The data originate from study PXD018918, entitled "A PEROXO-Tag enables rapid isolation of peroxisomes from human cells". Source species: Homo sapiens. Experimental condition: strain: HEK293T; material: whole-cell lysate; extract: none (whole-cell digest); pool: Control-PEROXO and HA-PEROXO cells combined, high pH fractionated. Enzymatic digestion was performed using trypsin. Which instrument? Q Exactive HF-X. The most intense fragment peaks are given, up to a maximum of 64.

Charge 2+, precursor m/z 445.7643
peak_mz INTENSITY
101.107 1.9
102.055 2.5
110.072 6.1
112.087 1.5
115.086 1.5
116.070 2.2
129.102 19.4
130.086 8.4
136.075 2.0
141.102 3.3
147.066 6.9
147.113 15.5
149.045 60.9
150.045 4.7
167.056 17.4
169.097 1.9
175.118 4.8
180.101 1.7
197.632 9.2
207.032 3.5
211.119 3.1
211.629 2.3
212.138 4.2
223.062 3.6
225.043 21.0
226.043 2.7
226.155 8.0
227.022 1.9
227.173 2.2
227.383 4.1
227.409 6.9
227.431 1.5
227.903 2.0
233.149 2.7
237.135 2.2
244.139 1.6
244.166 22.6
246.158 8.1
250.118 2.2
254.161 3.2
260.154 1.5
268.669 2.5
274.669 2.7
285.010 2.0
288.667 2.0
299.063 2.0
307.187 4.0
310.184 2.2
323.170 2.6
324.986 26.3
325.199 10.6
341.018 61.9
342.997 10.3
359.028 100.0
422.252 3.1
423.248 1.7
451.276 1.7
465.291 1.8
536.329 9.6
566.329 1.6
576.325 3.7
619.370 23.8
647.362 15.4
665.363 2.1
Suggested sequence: APRPPQPK
Match confidence: firm
Lower-ranked matches: -
Modifications: none | Precursor mass error: +0.7 ppm | Share of listed intensity explained: 25% | Backbone bonds with an ion: 6 of 7 | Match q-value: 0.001
Fragment ions:
101.107  immonium K
112.087  immonium R-NH3
129.102  y1-H2O
130.086  y1-NH3
141.102  a2
147.113  y1
169.097  b2
211.629  b4^2+
226.155  y2-H2O
244.166  y2
260.154  b5^2+
307.187  b3-H2O
325.199  b3
422.252  b4
566.329  y5
619.370  a6
647.362  b6